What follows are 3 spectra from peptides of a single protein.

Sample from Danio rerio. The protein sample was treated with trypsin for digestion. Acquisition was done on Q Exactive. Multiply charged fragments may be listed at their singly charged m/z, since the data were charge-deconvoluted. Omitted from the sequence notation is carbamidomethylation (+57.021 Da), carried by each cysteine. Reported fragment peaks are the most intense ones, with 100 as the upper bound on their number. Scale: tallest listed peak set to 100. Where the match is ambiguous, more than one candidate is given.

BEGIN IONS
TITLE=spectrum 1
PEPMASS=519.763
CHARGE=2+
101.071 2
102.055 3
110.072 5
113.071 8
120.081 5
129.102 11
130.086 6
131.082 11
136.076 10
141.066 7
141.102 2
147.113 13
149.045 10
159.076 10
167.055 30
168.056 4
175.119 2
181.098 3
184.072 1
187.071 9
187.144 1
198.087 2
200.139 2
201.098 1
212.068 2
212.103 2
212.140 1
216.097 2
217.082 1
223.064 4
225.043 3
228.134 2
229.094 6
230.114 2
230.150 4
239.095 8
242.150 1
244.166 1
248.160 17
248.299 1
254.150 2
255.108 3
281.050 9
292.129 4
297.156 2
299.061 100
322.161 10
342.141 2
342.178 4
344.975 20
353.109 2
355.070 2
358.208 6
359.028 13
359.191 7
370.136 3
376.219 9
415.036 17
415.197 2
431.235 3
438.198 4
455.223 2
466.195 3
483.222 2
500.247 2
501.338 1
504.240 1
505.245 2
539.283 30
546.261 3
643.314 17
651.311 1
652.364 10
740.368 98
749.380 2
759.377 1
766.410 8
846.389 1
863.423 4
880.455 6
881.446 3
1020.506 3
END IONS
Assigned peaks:
y1 +K	147.113
y2 +T	248.160
y3 +Q	376.219
y4 +Y	539.283
y5 +L	652.364
y6 +N	766.410
y7 +N	880.455
b2 +GT	159.076
b5 +NNL	500.247
y1-H2O	129.102
y1-NH3	130.086
y2-H2O	230.150
y3-H2O	358.208
y3-NH3	359.191
y6-NH3	749.380
y7-NH3	863.423
b2-H2O	141.066
b3-H2O	255.108
b4-NH3	370.136
b5-NH3	483.222
a2	131.082
internal NNL	342.178
Imm-Q	101.071
Imm-Y	136.076
Best candidate: GTNNLYQTK [confident]

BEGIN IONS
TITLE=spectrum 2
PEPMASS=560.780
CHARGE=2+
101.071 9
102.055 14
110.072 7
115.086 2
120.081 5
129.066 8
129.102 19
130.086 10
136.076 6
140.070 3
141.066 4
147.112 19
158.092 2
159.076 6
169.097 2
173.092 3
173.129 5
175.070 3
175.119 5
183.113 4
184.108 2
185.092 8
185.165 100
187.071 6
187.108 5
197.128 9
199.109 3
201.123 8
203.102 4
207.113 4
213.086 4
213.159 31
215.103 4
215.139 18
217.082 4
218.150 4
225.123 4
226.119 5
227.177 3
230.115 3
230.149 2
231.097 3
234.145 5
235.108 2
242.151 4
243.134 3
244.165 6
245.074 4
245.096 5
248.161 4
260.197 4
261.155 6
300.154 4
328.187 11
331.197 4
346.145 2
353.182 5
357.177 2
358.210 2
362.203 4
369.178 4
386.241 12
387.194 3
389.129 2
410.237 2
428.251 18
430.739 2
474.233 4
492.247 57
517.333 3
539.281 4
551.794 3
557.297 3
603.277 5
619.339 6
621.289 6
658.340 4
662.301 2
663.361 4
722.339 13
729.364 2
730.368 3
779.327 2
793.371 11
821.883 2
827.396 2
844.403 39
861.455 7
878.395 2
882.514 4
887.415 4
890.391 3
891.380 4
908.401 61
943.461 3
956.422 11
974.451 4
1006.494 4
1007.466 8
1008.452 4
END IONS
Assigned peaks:
y1 +K	147.112
y2 +T	248.161
y4 +PM[Oxidation]	492.247
y5 +E	621.289
y6 +T	722.339
y7 +A	793.371
y8 +D	908.401
y9 +V	1007.466
b2 +IV	213.159
b3 +D	328.187
b9	974.451
y1-H2O	129.102
y1-NH3	130.086
y2-H2O	230.149
y3-CH4SO	331.197
y4-CH4SO	428.251
y4-H2O	474.233
y5-H2O	603.277
y6-CH4SO	658.340
y8-CH4SO	844.403
y8-H2O	890.391
y8-NH3	891.380
b9-H2O	956.422
a2	185.165
internal DA-CO	159.076
internal AT	173.092
internal DA	187.071
internal VD-CO	187.108
internal TE-CO	203.102
internal TE-H2O	213.086
internal VD	215.103
internal TE	231.097
internal PM[Oxidation]	245.096
internal PM[Oxidation]T	346.145
Imm-E	102.055
Best candidate: IVDATEPM[Oxidation]TK [confident]

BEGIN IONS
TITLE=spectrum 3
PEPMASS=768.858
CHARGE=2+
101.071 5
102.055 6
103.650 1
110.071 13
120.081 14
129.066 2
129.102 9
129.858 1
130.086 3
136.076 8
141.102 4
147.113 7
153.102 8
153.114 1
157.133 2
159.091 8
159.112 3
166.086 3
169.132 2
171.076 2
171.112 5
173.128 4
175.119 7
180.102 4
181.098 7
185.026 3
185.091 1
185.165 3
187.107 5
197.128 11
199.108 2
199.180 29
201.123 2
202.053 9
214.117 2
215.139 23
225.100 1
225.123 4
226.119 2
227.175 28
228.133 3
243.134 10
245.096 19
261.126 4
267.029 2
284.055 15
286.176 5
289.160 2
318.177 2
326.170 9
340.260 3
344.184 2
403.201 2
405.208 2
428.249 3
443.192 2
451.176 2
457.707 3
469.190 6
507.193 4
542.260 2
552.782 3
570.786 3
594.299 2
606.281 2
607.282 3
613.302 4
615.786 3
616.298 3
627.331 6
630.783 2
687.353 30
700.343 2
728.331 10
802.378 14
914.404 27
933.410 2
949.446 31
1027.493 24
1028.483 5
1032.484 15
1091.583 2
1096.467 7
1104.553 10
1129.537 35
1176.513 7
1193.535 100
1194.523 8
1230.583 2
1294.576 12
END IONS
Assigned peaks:
y1 +R	175.119
y2 +N	289.160
y3 +N	403.201
y6 +GLN	687.353
y7 +D	802.378
y8 +F	949.446
y10 +PM[Oxidation]	1193.535
y11 +T	1294.576
b2 +EI	243.134
b3 +T	344.184
y5-NH3	613.302
y9-CH4SO	1032.484
y10-CH4SO	1129.537
y10-NH3	1176.513
y11-CH4SO	1230.583
b2-H2O	225.123
b3-H2O	326.170
a1	102.055
a2	215.139
internal PM[Oxidation]FD	507.193
Imm-F	120.081
Best candidate: EITPM[Oxidation]FDGLNNNR [confident]

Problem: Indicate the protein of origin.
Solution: Phosphodiesterase (pde6c, Q6P4P8).

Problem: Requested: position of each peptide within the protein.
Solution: GTNNLYQTK (603-611), IVDATEPMTK (682-691), EITPMFDGLNNNR (792-804).

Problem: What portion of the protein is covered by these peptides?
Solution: In residues: 32 of 852, or 4%.